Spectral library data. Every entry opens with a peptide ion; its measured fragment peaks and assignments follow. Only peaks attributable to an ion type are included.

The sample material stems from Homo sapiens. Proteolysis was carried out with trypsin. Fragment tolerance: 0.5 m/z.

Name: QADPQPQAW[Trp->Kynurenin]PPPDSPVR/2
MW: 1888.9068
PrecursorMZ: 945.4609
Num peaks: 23
458.26 10 y(4)
459.37 4 y(4) isotope
523.32 5 b(5)-NH3
540.41 4 b(5)
670.55 4 y(6)
676.12 8 y(12)^2+
748.35 3 b(7)-NH3
767.43 11 y(7)
768.51 6 y(7) isotope
788.70 39 y(14)^2+
819.51 12 b(8)-NH3
820.50 6 b(8)-NH3 isotope
846.44 4 y(8)-H2O
864.51 100 y(8)
865.52 62 y(8) isotope
1008.54 6 b(9)-H2O
1026.48 25 b(9)
1027.52 20 b(9) isotope
1054.56 9 y(9)
1125.63 4 y(10)
1350.69 15 y(12)
1351.76 15 y(12) isotope
1415.63 4 b(13)-NH3
Confidence in the match: 0.90